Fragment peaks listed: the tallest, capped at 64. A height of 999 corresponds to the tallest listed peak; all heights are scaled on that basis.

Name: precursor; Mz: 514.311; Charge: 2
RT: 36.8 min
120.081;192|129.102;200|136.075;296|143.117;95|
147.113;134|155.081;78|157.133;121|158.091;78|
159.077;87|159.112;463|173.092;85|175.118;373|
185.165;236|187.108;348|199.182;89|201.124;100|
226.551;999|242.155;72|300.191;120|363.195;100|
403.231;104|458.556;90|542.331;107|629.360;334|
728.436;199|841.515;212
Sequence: SVIVSGPQLK (prob. 0.99)
Elemental formula: C46H82N12O14 | Explained intensity: 40% | Cleavages seen: 5 of 9 | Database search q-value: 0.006
Interpreted peaks: 129.102 is y_1-H2O, 147.113 is y_1, 159.112 is a_2, 187.108 is b_2, 300.191 is b_3, 542.331 is y_5, 629.360 is y_6, 728.436 is y_7, 841.515 is y_8

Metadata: Recorded for this sample: material: tomb wall material. For digestion, trypsin was used. Spectra from Orbitrap Exploris 480, fragmentation method HCD.